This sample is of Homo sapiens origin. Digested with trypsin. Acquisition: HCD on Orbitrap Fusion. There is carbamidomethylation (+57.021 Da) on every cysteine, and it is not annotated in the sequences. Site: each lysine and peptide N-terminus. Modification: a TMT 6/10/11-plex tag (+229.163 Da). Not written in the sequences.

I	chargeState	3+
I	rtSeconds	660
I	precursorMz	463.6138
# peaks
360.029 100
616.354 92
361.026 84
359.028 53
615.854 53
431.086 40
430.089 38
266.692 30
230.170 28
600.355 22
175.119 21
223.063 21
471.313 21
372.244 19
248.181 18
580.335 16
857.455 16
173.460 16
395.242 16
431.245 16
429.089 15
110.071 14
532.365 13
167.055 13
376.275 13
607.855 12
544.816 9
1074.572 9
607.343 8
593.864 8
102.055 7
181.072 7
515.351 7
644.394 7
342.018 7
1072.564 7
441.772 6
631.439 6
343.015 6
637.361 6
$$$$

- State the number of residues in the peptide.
  Length: 8 residues.

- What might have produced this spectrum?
  AAVEQEKR [almost certain]

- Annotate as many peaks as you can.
  y1 (175.12), y2²⁺ (266.69), y4²⁺ (395.24), y7²⁺ (544.82), b2 (372.24), b3 (471.31), b4 (600.36), b6 (857.46), b7²⁺ (607.86), y2-NH3 (515.35), y3-NH3 (644.39), Imm-E (102.06), cleaved tag (230.17)